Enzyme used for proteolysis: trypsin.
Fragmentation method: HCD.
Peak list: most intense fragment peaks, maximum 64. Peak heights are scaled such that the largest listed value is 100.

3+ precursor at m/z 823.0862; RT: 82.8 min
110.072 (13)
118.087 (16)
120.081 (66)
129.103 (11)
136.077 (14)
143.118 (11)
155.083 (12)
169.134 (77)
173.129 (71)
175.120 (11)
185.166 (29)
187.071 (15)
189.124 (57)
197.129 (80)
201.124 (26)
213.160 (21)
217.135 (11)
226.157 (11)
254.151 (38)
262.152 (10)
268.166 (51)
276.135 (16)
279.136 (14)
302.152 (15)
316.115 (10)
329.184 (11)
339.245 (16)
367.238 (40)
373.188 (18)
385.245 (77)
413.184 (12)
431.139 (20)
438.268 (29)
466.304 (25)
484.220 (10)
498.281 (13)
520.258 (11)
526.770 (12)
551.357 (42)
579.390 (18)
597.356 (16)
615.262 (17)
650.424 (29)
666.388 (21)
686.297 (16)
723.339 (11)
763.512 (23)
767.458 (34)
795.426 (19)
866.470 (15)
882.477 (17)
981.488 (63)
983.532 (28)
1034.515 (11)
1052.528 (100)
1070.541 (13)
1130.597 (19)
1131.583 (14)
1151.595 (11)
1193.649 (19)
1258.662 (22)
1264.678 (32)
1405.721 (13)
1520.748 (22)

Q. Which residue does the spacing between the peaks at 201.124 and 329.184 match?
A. Observed difference: 128.060. Matching residue: glutamine (Q). Residue mass: 128.059.

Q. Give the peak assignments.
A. {"175.12": "y1", "262.15": "y2", "498.28": "y4", "597.36": "y5", "767.46": "y7", "882.48": "y8", "983.53": "y9", "1130.60": "y10", "1258.66": "y12", "1405.72": "y13", "1520.75": "y14", "201.12": "b2", "329.18": "b3", "173.13": "a2", "276.14": "internal FGA", "302.15": "internal PFG", "373.19": "internal QPF", "520.26": "internal PFGAF", "110.07": "Imm-H", "120.08": "Imm-F"}

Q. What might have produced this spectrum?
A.
#1 SIQPFGAFVDFGAFTDGLVHVSR: 99%

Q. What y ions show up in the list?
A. y1, y2, y4, y5, y7, y8, y9, y10, y12, y13 and y14.